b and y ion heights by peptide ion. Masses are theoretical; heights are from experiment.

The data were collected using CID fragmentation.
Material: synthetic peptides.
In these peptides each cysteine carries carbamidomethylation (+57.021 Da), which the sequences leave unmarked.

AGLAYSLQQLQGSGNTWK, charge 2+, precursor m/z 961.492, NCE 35
(313.187,3) = b4+
(333.192,6) = y2+
(434.240,8) = y3+
(476.250,8) = b5+
(495.754,13) = y9++
(548.283,8) = y4+
(563.282,5) = b6+
(605.304,25) = y5+
(623.812,5) = y11++
(676.366,9) = b7+
(680.354,3) = y12++
(692.336,21) = y6+
(723.870,1) = y13++
(749.358,100) = y7+
(804.425,19) = b8+
(805.402,21) = y14++
(840.921,9) = y15++
(877.416,43) = y8+
(897.463,7) = y16++
(925.973,3) = y17++
(932.484,26) = b9+
(990.500,40) = y9+
(1045.568,36) = b10+
(1118.559,38) = y10+
(1173.626,42) = b11+
(1230.648,21) = b12+
(1246.617,38) = y11+
(1317.680,12) = b13+
(1359.702,15) = y12+
(1374.701,4) = b14+
(1446.734,28) = y13+
(1488.744,7) = b15+
(1589.792,6) = b16+
(1609.797,7) = y14+
(1680.834,3) = y15+
(1775.871,4) = b17+

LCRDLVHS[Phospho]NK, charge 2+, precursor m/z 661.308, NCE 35
(261.156,12) = y2+
(274.122,3) = b2+
(329.671,4) = b5++
(332.644,2) = y5++
(379.205,1) = b6++
(428.154,26) = y3+
(430.223,11) = b3+
(447.734,12) = b7++
(524.750,19) = y8++
(531.234,4) = b8++
(545.250,58) = b4+
(565.213,42) = y4+
(588.255,25) = b9++
(604.766,62) = y9++
(757.403,100) = b6+
(777.365,31) = y6+
(892.392,8) = y7+
(894.461,99) = b7+
(1048.494,2) = y8+
(1061.460,3) = b8+

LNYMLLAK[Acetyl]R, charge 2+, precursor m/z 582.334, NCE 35
(175.119,6) = y1+
(228.134,25) = b2+
(321.719,2) = y5++
(345.224,40) = y2+
(387.239,3) = y6++
(391.198,34) = b3+
(416.262,97) = y3+
(468.770,41) = y7++
(495.278,7) = b8++
(522.238,33) = b4+
(525.792,16) = y8++
(529.346,100) = y4+
(635.322,47) = b5+
(642.430,68) = y5+
(748.406,30) = b6+
(773.470,55) = y6+
(819.443,17) = b7+
(936.534,63) = y7+
(989.549,24) = b8+
(1050.576,4) = y8+

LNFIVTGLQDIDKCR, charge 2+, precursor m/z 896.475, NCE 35
(335.150,6) = y2+
(375.203,29) = b3+
(463.245,51) = y3+
(467.724,2) = y7++
(488.287,9) = b4+
(524.266,1) = y8++
(578.271,18) = y4+
(587.355,7) = b5+
(603.301,14) = y10++
(652.835,26) = y11++
(688.403,5) = b6+
(691.356,31) = y5+
(709.377,20) = y12++
(729.404,4) = b13++
(745.424,6) = b7+
(782.911,21) = y13++
(806.383,27) = y6+
(839.933,20) = y14++
(858.508,12) = b8+
(934.441,26) = y7+
(986.567,6) = b9+
(1047.525,22) = y8+
(1101.594,9) = b10+
(1104.547,78) = y9+
(1205.594,100) = y10+
(1214.678,5) = b11+
(1304.663,56) = y11+
(1329.705,14) = b12+
(1417.747,9) = y12+
(1457.800,2) = b13+
(1564.815,4) = y13+
(1617.830,21) = b14+

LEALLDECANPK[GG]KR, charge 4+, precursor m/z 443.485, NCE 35
(214.806,7) = y4+++
(243.134,17) = b2+
(314.171,16) = b3+
(321.706,5) = y4++
(329.843,17) = y7+++
(372.857,32) = y8+++
(378.727,14) = y5++
(411.200,74) = y9+++
(414.246,72) = y6++
(427.255,59) = b4+
(448.894,3) = y10+++
(486.589,5) = y11+++
(494.261,100) = y7++
(510.268,37) = y12+++
(540.339,35) = b5+
(553.282,7) = y13+++
(558.783,67) = y8++
(616.296,78) = y9++
(655.366,27) = b6+
(672.838,13) = y10++
(784.409,4) = b7+

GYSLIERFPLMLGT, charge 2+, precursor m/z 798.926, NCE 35
(290.171,2) = y3+
(421.208,4) = b4+
(534.292,2) = b5+
(588.824,3) = y10++
(631.348,21) = y6+
(645.368,12) = y11++
(654.344,14) = b11++
(663.335,3) = b6+
(688.884,4) = y12++
(710.886,100) = b12++
(739.397,52) = b13++
(770.416,2) = y13++
(778.417,11) = y7+
(819.436,11) = b7+
(934.518,6) = y8+
(966.504,34) = b8+
(1063.560,11) = y9+
(1176.645,15) = y10+
(1307.682,21) = b11+
(1420.766,3) = b12+

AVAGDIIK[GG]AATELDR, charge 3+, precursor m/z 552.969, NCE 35
(171.113,8) = b2+
(175.119,2) = y1+
(242.150,3) = b3+
(290.146,2) = y2+
(317.164,2) = y5++
(352.682,2) = y6++
(403.230,6) = y3+
(414.198,2) = b5+
(477.274,4) = b9++
(509.270,10) = y8++
(512.793,7) = b10++
(527.282,15) = b6+
(532.273,10) = y4+
(563.317,1) = b11++
(565.812,3) = y9++
(622.354,3) = y10++
(627.838,3) = b12++
(633.320,16) = y5+
(640.366,7) = b7+
(679.867,4) = y11++
(684.380,3) = b13++
(704.357,4) = y6+
(708.378,21) = y12++
(741.894,2) = b14++
(743.897,100) = y13++
(775.394,3) = y7+
(793.431,2) = y14++
(882.504,1) = b8+
(953.541,1) = b9+

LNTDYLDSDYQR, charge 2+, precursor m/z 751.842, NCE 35
(303.178,6) = y2+
(329.182,6) = b3+
(392.167,2) = y6++
(444.209,10) = b4+
(466.241,14) = y3+
(530.241,2) = y8++
(581.268,21) = y4+
(587.754,5) = y9++
(607.272,24) = b5+
(638.278,6) = y10++
(668.300,41) = y5+
(695.299,21) = y11++
(720.356,40) = b6+
(783.327,100) = y6+
(835.383,21) = b7+
(896.411,61) = y7+
(922.415,10) = b8+
(1037.442,9) = b9+
(1059.474,48) = y8+
(1174.501,45) = y9+
(1200.505,7) = b10+
(1328.564,11) = b11+

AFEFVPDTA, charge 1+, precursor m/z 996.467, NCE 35
(348.155,3) = b3+
(403.182,38) = y4+
(495.224,15) = b4+
(502.251,5) = y5+
(594.292,100) = b5+
(649.319,5) = y6+
(691.345,1) = b6+
(778.362,3) = y7+
(806.372,2) = b7+
(907.420,42) = b8+

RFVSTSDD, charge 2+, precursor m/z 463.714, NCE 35
(134.045,10) = y1+
(249.072,54) = y2+
(296.166,1) = b5++
(304.177,9) = b2+
(336.104,33) = y3+
(339.682,3) = b6++
(397.196,41) = b7++
(403.245,70) = b3+
(437.151,34) = y4+
(490.277,30) = b4+
(524.183,51) = y5+
(591.325,51) = b5+
(623.252,6) = y6+
(678.357,77) = b6+
(793.384,100) = b7+

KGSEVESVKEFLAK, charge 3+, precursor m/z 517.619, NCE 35
(218.150,2) = y2+
(368.224,4) = y6++
(417.758,2) = y7++
(461.274,19) = y8++
(478.302,3) = y4+
(501.267,2) = b5+
(525.795,1) = y9++
(537.277,1) = b10++
(575.329,4) = y10++
(607.345,8) = y5+
(630.309,5) = b6+
(639.851,2) = y11++
(667.354,2) = b12++
(683.367,11) = y12++
(702.872,5) = b13++
(711.877,100) = y13++
(717.341,4) = b7+
(735.440,7) = y6+
(816.410,5) = b8+
(834.508,2) = y7+
(921.540,2) = y8+
(1050.583,1) = y9+